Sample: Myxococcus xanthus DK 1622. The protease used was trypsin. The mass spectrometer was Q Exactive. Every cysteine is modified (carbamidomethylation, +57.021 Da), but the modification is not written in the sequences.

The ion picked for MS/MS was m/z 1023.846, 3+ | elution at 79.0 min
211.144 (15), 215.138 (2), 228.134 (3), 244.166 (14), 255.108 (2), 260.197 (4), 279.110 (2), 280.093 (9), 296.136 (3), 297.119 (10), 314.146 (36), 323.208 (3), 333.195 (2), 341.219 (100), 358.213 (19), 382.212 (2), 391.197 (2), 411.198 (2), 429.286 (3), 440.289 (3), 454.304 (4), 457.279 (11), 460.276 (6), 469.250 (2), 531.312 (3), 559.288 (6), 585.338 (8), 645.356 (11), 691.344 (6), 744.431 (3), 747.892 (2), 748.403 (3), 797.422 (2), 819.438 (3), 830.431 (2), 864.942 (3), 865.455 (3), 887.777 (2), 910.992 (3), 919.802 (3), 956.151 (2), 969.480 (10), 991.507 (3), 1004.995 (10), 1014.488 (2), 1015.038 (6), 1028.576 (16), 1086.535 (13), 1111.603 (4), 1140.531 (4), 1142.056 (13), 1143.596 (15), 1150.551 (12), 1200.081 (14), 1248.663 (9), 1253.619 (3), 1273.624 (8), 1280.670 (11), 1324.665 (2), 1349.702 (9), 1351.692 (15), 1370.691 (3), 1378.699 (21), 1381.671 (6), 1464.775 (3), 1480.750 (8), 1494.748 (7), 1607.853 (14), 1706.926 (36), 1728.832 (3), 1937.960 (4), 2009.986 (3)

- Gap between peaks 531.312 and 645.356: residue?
  The spacing comes out at 114.044. That corresponds to asparagine (N), residue mass 114.043.

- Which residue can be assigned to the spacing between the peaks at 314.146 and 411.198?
  gap=97.052; residue=proline (P); residue mass=97.053

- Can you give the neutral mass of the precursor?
  The value is 3068.516 Da, the product of (m/z − 1.00728) and 3.

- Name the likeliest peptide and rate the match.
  {"NAQPLFVQYAGGQCAIAHN(+0.98)GNLVNAAELK": "high"}

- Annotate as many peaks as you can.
  260.20 → y2
296.14 → b3-H2O
297.12 → b3-NH3
314.15 → b3
358.21 → internal PLF
391.20 → internal VQY
411.20 → b4
457.28 → internal PLFV
460.28 → y4
531.31 → y5
585.34 → internal PLFVQ
645.36 → y6
744.43 → y7
748.40 → internal PLFVQY
969.48 → y19^2+
1005.00 → y20^2+
1028.58 → y10
1086.54 → y21^2+
1142.06 → y22-NH3^2+
1143.60 → y11
1150.55 → y22^2+
1200.08 → y23^2+
1273.62 → y24^2+
1280.67 → y12
1351.69 → y13
1378.70 → y26^2+
1464.78 → y14
1937.96 → y19

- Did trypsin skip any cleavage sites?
  None present.

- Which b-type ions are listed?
  b3 and b4.

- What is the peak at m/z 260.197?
  The peak at m/z 260.197 is y2: the last 2 residues (LK), charge 1+.